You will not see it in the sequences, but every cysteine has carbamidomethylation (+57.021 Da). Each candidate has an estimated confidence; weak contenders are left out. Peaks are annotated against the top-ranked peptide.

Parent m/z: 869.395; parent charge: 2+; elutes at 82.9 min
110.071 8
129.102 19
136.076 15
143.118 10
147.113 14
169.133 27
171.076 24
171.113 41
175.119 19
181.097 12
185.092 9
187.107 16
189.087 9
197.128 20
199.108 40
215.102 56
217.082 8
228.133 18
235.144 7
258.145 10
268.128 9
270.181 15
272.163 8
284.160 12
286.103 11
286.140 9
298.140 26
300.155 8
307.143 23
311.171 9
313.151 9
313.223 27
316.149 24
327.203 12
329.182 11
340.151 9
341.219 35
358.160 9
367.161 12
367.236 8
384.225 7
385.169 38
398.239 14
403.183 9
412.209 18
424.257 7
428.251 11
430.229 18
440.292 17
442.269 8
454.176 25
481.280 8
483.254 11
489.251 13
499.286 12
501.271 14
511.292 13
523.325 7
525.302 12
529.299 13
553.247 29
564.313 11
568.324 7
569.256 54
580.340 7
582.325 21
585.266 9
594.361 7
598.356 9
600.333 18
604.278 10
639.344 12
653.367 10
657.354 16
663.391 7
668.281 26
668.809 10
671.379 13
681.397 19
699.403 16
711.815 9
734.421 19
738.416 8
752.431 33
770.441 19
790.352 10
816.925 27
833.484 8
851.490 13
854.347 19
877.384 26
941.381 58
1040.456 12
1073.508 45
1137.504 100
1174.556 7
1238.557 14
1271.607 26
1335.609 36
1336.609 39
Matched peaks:
- y1, 147.113
- y2, 307.143
- y3, 454.176
- y4, 553.247
- y5, 668.281
- y6, 854.347
- y7, 941.381
- y8, 1040.456
- y9, 1137.504
- y9^2+, 569.256
- y10, 1238.557
- y11, 1335.609
- y12^2+, 711.815
- b2, 215.102
- b3, 316.149
- b4, 403.183
- y1-18, 129.102
- y4-64, 489.251
- y5-64, 604.278
- y6-64, 790.352
- y7-64, 877.384
- y9-64, 1073.508
- y10-64, 1174.556
- y11-64, 1271.607
- b3-18, 298.140
- b4-18, 385.169
- a2, 187.107
- internal TSP-18, 268.128
- internal PVS, 284.160
- internal TSP, 286.140
- internal PVSWD, 585.266
- y11 isotope, 1336.609
ID: VDTSPTPVSWDVM[+15.9949]CK
Certainty: 0.99
PTMs: oxidation on M13
Calculated monoisotopic mass: 1736.7750 Da
Matched intensity: 46%
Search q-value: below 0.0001
Order taken from the database: V1-D2

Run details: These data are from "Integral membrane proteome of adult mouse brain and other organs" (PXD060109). The sample comes from Mus musculus. The sample: genotype: wild type; material: skeletal muscle; extract: integral membrane fraction (carbonate-extracted); time: adult. The protein sample was treated with trypsin for digestion.